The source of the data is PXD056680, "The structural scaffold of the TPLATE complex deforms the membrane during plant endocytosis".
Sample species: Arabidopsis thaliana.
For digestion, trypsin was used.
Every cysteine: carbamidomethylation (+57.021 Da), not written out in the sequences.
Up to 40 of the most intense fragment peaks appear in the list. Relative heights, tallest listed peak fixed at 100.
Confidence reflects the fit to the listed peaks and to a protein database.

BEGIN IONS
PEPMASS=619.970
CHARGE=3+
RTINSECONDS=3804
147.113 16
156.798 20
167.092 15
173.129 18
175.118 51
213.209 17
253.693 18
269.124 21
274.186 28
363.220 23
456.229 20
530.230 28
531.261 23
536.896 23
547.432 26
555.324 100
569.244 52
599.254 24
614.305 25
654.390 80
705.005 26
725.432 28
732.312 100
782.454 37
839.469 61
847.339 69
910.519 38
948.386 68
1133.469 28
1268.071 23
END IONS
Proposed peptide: RVEGLVAGGATDYSCFR
Posterior probability: 0.99
Chemical formula: C79H124N24O26S
Calculated monoisotopic mass: 1856.8839 Da
Explained intensity: 69%
Bonds covered: 10 of 16
Measured neutral mass: 1856.888 Da
Assigned peaks: y1 at 175.118 | b7²⁺ at 363.220 | b5 at 555.324 | y4 at 569.244 | p-NH3³⁺ at 614.305 | b6 at 654.390 | b7 at 725.432 | y5 at 732.312 | b8 at 782.454 | b9 at 839.469 | y6 at 847.339 | b10 at 910.519 | y7 at 948.386 | y10 at 1133.469